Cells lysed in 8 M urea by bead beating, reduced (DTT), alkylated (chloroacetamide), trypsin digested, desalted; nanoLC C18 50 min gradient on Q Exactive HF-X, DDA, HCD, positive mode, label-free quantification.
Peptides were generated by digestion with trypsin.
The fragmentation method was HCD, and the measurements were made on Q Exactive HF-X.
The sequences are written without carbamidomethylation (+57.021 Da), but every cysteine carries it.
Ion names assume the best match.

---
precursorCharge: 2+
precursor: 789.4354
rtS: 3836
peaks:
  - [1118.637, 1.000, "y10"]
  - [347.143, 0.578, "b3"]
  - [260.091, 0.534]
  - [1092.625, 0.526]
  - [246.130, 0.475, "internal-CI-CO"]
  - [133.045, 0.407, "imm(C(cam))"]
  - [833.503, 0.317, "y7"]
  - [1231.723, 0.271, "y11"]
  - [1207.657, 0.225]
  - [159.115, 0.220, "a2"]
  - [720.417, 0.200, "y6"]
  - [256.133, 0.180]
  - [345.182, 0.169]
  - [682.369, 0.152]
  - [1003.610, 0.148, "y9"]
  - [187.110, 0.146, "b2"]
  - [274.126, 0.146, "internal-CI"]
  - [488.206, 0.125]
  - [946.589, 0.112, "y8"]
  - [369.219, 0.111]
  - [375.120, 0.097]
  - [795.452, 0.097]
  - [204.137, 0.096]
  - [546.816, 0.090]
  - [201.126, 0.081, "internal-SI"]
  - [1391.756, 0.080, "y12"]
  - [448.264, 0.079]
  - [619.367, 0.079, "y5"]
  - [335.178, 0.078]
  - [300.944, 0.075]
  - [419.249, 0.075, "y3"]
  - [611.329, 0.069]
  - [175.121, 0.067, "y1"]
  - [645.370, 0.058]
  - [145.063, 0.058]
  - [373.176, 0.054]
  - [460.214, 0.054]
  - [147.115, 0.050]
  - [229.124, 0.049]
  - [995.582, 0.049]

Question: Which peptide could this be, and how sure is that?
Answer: SVCIN[Deamidated]GIITSILMR (99%)

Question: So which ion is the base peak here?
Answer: m/z 1118.637: y10, the last 10 residues (NGIITSILMR), charge 1+.

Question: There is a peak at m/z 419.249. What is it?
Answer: The signal at m/z 419.249 is annotated y3: the last 3 residues (LMR), charge 1+.

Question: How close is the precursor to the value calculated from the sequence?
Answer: The calculated m/z is 789.4231, so the error is +15.6 ppm.

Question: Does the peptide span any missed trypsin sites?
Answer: No missed sites.